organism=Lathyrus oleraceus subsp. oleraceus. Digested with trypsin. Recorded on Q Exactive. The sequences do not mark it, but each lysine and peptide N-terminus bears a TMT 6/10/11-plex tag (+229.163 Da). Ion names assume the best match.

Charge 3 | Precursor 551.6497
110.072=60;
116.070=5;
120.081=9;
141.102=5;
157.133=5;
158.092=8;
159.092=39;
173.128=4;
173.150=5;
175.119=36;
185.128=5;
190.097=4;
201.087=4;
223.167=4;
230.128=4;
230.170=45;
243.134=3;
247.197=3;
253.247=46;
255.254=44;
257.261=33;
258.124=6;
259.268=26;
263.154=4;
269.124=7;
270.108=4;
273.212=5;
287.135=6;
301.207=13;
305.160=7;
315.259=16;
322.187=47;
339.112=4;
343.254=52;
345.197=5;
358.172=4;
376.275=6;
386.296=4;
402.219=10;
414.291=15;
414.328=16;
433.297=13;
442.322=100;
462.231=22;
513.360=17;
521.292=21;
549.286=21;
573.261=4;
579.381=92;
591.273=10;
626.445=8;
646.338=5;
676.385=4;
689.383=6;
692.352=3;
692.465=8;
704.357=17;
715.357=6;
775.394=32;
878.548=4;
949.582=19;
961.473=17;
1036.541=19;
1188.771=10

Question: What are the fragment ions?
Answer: {"imm(H)": 110.072, "int. AL-CO": 157.133, "y1-NH3": 158.092, "imm(W)": 159.092, "y1": 175.119, "int. AL": 185.128, "int. AE": 201.087, "int. WA-CO": 230.128, "cleaved tag": 230.170, "int. LE": 243.134, "int. WA": 258.124, "y2-NH3": 287.135, "a1": 315.259, "b1": 343.254, "y3-NH3": 358.172, "a2": 414.328, "b2": 442.322, "y4": 462.231, "y5-H2O": 573.261, "b3": 579.381, "y5": 591.273, "b4": 692.465, "y6": 704.357, "y7": 775.394, "b5": 878.548, "b6": 949.582, "y8": 961.473}

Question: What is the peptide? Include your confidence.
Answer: LVHLWALESAER
Confidence: 99%
Alternative assignments: none in contention